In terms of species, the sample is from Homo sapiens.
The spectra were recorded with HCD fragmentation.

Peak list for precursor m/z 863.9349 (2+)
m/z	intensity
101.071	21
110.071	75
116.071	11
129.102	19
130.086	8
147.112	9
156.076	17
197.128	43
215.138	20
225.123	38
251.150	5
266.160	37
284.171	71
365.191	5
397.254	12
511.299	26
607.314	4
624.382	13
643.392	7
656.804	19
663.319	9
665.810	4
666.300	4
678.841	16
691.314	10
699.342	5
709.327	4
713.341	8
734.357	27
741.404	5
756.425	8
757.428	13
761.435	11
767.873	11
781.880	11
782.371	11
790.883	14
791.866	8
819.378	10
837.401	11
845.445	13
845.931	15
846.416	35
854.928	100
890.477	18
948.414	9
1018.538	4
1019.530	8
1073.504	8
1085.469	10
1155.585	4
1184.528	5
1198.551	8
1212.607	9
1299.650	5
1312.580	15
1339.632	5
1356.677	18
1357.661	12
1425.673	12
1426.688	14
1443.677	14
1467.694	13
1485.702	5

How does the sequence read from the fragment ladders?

Precursor at m/z 863.9349 and 2+, hence neutral mass 1725.855 Da.

y series | from C-terminus | start H2O + H+ (19.018):
y1 147.112: +128.094 = K
y2 284.171: +137.059 = H
y3 397.254: +113.083 = L/I
y4 511.299: +114.045 = N
y5 624.382: +113.083 = L/I
y6 761.435: +137.053 = H
y7 890.477: +129.042 = E
y8 1018.538: +128.061 = Q
y9 1155.585: +137.047 = H
y10 1212.607: +57.022 = G
y11 1299.650: +87.043 = S
y12 1356.677: +57.027 = G
From the final y ion to the whole peptide (MH+): 370.19 = an unassigned stretch

b series, N-terminal end first, starting from the mass of a proton (1.007):
b? 709.327: +708.320 = an unassigned stretch
b? 837.401: +128.074 = Q

What the steps support is [370.19 Da]GSGHQEHLNLHK; they leave the rest open. L stands for leucine or isoleucine, which have the same mass.

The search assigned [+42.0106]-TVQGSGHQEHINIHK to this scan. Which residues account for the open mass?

Gap 370.19 -> [+42.0106]-TVQ (370.185)
Whole peptide: calculated 1725.855 Da, measured 1725.855.

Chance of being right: 0.99
Marked peaks: 147.112 -> y1, 284.171 -> y2, 397.254 -> y3, 511.299 -> y4, 624.382 -> y5, 761.435 -> y6, 890.477 -> y7, 1018.538 -> y8, 1155.585 -> y9, 1212.607 -> y10, 1299.650 -> y11, 1356.677 -> y12, 678.841 -> y12^2, 709.327 -> b7, 837.401 -> b8, 665.810 -> b12^2, 1443.677 -> b13, 790.883 -> b14^2, 129.102 -> y1-H2O, 130.086 -> y1-NH3, 266.160 -> y2-H2O, 1339.632 -> y12-NH3, 1467.694 -> y13-NH3, 734.357 -> y13-NH3^2, 225.123 -> b2-H2O, 691.314 -> b7-H2O, 819.378 -> b8-H2O, 948.414 -> b9-H2O, 1085.469 -> b10-H2O, 1198.551 -> b11-H2O, 1312.580 -> b12-H2O, 656.804 -> b12-H2O^2, 1425.673 -> b13-H2O, 1426.688 -> b13-NH3, 713.341 -> b13-H2O^2, 781.880 -> b14-H2O^2, 782.371 -> b14-NH3^2, 116.071 -> a1, 215.138 -> a2, 854.928 -> p-H2O^2, 251.150 -> internal HI, 365.191 -> internal HIN, 101.071 -> imm. Q, 110.071 -> imm. H